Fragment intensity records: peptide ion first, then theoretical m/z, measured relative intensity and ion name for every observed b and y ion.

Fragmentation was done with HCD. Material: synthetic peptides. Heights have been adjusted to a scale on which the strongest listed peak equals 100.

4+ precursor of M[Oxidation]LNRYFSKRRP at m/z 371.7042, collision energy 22
116.0706 2 y1
261.1267 1 b2
264.1609 1 y6+++
266.1390 1 b4++
272.1717 1 y2
278.6875 1 y4++
318.5154 1 y7+++
322.2036 7 y5++
370.5491 9 y8+++
395.7378 12 y6++
408.5634 100 y9+++
446.2581 74 y10+++
477.2694 9 y7++

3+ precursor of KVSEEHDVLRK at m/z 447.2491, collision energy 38
147.1128 23 y1
228.1707 6 b2
303.2139 11 y2
384.2298 44 y6++
416.2980 22 y3
448.7511 9 y7++
513.2723 7 y8++
515.3664 52 y4
556.7884 43 y9++
573.2878 6 b5
597.3173 5 b10++
606.3226 13 y10++
630.3933 100 y5
767.4523 49 y6
896.4948 22 y7
1025.5375 10 y8
1112.5695 13 y9

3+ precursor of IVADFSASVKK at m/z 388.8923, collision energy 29
147.1128 17 y1
213.1598 32 b2
231.1577 4 y4++
266.6763 2 y5++
275.2078 28 y2
284.1969 2 b3
310.1923 5 y6++
374.2762 10 y3
383.7265 42 y7++
399.2238 7 b4
441.2400 28 y8++
461.3082 38 y4
476.7585 50 y9++
526.2928 17 y10++
532.3453 54 y5
546.2922 2 b5
619.3774 100 y6
766.4457 68 y7
881.4727 58 y8
952.5098 27 y9

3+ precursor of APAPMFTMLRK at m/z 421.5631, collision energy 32
147.1128 20 y1
169.0972 72 b2
240.1343 8 b3
274.1729 4 y4++
303.2139 6 y2
324.6967 10 y5++
337.1870 4 b4
398.2309 11 y6++
416.2980 34 y3
463.7512 13 y7++
468.2275 9 b5
512.2775 100 y8++
547.3384 50 y4
547.7961 22 y9++
648.3862 78 y5
795.4545 98 y6
926.4951 52 y7
1023.5478 27 y8

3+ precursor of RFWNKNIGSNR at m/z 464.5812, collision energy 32
175.1190 9 y1
217.1113 1 y4++
245.6317 1 b3++
273.6534 1 y5++
289.1619 2 y2
302.6532 1 b4++
304.1768 10 b2
366.7007 4 b5++
376.1939 9 y3
394.7223 3 y7++
423.7221 19 b6++
433.2154 100 y4
451.7438 1 y8++
480.2641 3 b7++
490.2561 19 b3
544.7834 1 y9++
546.2994 72 y5
604.2991 29 b4
609.3123 1 b10++
618.3176 1 y10++
660.3423 40 y6
732.3940 25 b5
788.4373 2 y7
846.4370 5 b6
902.4802 1 y8
1088.5596 1 y9

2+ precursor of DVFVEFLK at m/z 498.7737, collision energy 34
147.1128 35 y1
215.1026 35 b2
260.1969 19 y2
362.1711 6 b3
407.2653 27 y3
536.3079 34 y4
635.3763 45 y5
782.4447 100 y6

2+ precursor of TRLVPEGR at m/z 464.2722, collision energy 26
175.1190 10 y1
232.1404 100 y2
258.1561 10 b2
371.2401 2 b3
413.7483 3 y7++
458.2358 26 y4
470.3085 25 b4
557.3042 8 y5
670.3882 28 y6
696.4039 86 b6
753.4254 8 b7

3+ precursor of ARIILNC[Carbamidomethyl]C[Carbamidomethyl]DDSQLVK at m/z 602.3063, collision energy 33
147.1128 42 y1
227.6604 2 b4++
228.1455 10 b2
244.1656 1 y4++
246.1812 26 y2
284.2025 4 b5++
341.2239 26 b6++
341.2296 26 b3
359.2653 18 y3
421.2393 16 b7++
454.3136 100 b4
482.7238 4 y8++
487.3239 6 y4
501.2546 1 b8++
562.7392 11 y9++
567.3977 87 b5
574.3559 27 y5
616.2816 2 b10++
619.7606 1 y10++
659.7975 2 b11++
681.4406 83 b6
689.3828 38 y6
789.3867 1 y13++
804.4098 63 y7
841.4713 14 b7
964.4404 31 y8
1001.5019 2 b8
1116.5288 2 b9
1124.4711 7 y9
1231.5558 2 b10
1238.5140 2 y10
1318.5879 1 b11
1446.6464 2 b12

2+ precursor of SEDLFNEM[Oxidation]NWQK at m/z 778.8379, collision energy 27
147.1128 16 y1
217.0819 25 b2
275.1714 12 y2
332.1089 100 b3
445.1929 24 b4
461.2507 11 y3
483.2109 1 y7++
556.7451 6 y8++
575.2936 13 y4
592.2613 9 b5
613.2872 4 y9++
670.8006 2 y10++
706.3043 3 b6
722.3290 19 y5
735.3219 1 y11++
835.3469 3 b7
851.3716 21 y6
965.4146 61 y7
982.3823 1 b8
1096.4252 3 b9
1112.4829 59 y8
1225.5670 9 y9
1282.5045 2 b10
1340.5940 13 y10
1410.5631 1 b11

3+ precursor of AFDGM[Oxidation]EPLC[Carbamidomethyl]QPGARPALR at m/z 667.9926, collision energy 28
175.1190 2 y1
219.1128 6 b2
334.1397 3 b3
370.7299 1 y7++
391.1612 1 b4
419.2563 4 y8++
456.2929 1 y4
483.2856 3 y9++
538.1966 1 b5
563.3009 6 y10++
619.8430 3 y11++
668.3693 100 y12++
732.8906 26 y13++
806.4083 8 y14++
834.9191 19 y15++
837.5054 1 y8
892.4326 27 y16++